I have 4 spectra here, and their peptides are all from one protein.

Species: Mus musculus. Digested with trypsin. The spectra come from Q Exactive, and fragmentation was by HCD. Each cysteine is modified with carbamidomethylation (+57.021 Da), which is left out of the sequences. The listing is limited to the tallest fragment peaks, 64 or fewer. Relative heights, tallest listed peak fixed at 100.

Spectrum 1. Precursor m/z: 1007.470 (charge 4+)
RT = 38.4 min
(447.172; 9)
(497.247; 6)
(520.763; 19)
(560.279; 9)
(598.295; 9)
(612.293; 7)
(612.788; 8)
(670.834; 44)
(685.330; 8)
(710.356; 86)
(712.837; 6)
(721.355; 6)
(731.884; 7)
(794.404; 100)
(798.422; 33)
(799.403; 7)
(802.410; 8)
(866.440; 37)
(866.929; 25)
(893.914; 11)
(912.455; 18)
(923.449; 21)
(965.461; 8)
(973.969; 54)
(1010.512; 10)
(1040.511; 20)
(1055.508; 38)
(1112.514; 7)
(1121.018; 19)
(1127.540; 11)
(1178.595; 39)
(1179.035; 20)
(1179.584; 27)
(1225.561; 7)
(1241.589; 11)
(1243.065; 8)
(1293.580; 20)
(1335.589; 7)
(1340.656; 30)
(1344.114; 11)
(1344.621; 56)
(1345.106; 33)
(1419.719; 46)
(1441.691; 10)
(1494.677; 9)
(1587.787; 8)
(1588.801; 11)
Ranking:
  NRPETSLNQSNVTTEDMYTNGSPAPGSPAHAK[GG]GQEAR | 99%
Labelled peaks:
447.172,internal TTED
497.247,b4
520.763,b9++
560.279,y5
598.295,b5
612.293,b11-H2O++
612.788,b11-NH3++
670.834,b12++
685.330,b6
710.356,y13++
712.837,b13-NH3++
721.355,b13++
794.404,y15++
798.422,b7
802.410,y6
866.440,y17++
893.914,b16++
912.455,b8
923.449,y18++
965.461,y19-NH3++
973.969,y19++
1010.512,y8
1040.511,b9
1055.508,y20++
1112.514,y21-NH3++
1121.018,y21++
1127.540,b10
1178.595,y10
1241.589,b11
1243.065,y23++
1293.580,y24++
1335.589,y25-NH3++
1340.656,b12
1344.114,y25++
1419.719,y13
1441.691,b13
1587.787,y15
1588.801,y15 iso1

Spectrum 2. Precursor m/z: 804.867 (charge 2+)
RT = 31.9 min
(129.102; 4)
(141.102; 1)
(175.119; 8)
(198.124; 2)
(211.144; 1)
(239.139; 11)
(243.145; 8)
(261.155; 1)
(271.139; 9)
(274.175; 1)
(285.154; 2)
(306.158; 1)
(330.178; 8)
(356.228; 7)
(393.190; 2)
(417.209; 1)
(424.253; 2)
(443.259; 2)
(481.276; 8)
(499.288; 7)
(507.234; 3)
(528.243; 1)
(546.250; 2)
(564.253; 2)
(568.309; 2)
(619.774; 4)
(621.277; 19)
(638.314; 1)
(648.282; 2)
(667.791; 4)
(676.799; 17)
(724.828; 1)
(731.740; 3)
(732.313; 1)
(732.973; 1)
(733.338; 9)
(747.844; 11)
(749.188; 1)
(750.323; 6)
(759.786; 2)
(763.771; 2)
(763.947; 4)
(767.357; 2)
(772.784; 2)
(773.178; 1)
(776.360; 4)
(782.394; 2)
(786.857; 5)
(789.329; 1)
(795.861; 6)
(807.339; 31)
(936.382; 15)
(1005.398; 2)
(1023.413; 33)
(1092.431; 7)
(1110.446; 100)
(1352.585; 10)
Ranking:
  [Acetyl]-TLK[GG]SSEGEGGNSMR | 99%
Labelled peaks:
175.119,y1
239.139,b2-H2O
306.158,y2
330.178,internal K[GG]S
356.228,internal LK[GG]
393.190,y3
417.209,internal K[GG]SS
443.259,internal LK[GG]S
481.276,b3-H2O
499.288,b3
507.234,y4
546.250,y5-H2O
564.253,y5
568.309,b4-H2O
621.277,y6
667.791,y12-H2O++
676.799,y12++
724.828,y13-NH3++
732.313,y7-H2O
733.338,y13++
750.323,y7
789.329,y8-H2O
795.861,precursor-H2O++
807.339,y8
936.382,y9
1005.398,y10-H2O
1023.413,y10
1092.431,y11-H2O
1110.446,y11
1352.585,y12

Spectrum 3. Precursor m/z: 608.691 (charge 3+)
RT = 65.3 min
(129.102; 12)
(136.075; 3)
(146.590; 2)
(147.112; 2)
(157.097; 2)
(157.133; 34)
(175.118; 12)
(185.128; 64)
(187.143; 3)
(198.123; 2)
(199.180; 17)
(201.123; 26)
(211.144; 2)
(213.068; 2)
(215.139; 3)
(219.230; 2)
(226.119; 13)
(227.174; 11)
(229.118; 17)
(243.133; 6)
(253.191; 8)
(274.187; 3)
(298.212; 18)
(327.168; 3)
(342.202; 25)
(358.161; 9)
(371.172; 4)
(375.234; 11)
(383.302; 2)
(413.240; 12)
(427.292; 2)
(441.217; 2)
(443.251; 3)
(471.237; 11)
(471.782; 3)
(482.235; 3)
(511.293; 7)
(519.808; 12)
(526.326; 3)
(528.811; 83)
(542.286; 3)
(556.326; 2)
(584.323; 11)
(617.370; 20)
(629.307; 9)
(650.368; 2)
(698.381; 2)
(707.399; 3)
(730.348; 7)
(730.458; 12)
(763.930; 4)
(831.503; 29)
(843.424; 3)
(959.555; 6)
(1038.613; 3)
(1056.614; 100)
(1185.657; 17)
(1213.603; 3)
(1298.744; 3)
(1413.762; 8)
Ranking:
  IAILDIEPQTLK[GG]TVR | 99%
Labelled peaks:
157.133,a2
175.118,y1
185.128,b2
187.143,internal TL-CO
198.123,internal PQ-CO
199.180,internal IL-CO
201.123,internal TV
215.139,internal TL
226.119,internal PQ
227.174,internal IL
229.118,internal LD
243.133,internal IE
274.187,y2
298.212,b3
327.168,internal PQT
342.202,internal ILD
358.161,internal DIE
375.234,y3
413.240,internal AILD
519.808,y8-H2O++
526.326,b5
528.811,y8++
584.323,y9-H2O++
617.370,y4
698.381,y11-H2O++
730.458,y5
763.930,y12++
831.503,y6
959.555,y7
1038.613,y8-H2O
1056.614,y8
1185.657,y9
1298.744,y10
1413.762,y11

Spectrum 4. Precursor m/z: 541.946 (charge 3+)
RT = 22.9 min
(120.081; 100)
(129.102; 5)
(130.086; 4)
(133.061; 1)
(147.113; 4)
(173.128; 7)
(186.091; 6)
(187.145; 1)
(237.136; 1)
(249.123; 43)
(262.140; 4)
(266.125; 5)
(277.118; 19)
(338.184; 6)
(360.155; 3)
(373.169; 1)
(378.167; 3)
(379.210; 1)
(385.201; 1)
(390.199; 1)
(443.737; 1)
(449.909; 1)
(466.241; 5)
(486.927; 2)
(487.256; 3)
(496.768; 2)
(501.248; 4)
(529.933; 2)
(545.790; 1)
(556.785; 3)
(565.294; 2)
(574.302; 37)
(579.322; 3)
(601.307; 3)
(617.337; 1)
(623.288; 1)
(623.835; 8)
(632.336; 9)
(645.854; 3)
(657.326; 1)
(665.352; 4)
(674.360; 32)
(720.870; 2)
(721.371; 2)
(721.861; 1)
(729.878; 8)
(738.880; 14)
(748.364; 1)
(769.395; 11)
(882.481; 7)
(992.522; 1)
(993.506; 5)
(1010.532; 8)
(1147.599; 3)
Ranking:
  FETVHQIHK[GG]QDK | 99%
Labelled peaks:
120.081,F immonium
129.102,y1-H2O
130.086,y1-NH3
147.113,y1
237.136,internal VH
249.123,a2
262.140,y2
266.125,internal HQ
277.118,b2
338.184,internal TVH
360.155,b3-H2O
373.169,y3-NH3
378.167,b3
379.210,internal HQI
385.201,y5++
390.199,y3
449.909,y10+++
466.241,internal TVHQ
496.768,y7-H2O++
565.294,y8-H2O++
574.302,y8++
623.288,internal HK[GG]QD
623.835,y9++
632.336,y4
665.352,y10-H2O++
674.360,y10++
729.878,y11-H2O++
738.880,y11++
769.395,y5
882.481,y6
992.522,y7-H2O
993.506,y7-NH3
1010.532,y7
1147.599,y8

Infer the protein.
55 kDa erythrocyte membrane protein (Mpp1, P70290).

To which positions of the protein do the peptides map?
TLKSSEGEGGNSMR (2-15), NRPETSLNQSNVTTEDMYTNGSPAPGSPAHAKGQEAR (31-67), FETVHQIHKQDK (363-374), IAILDIEPQTLKTVR (375-389).

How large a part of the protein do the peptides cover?
Covered: 78 of 466 residues = 17%.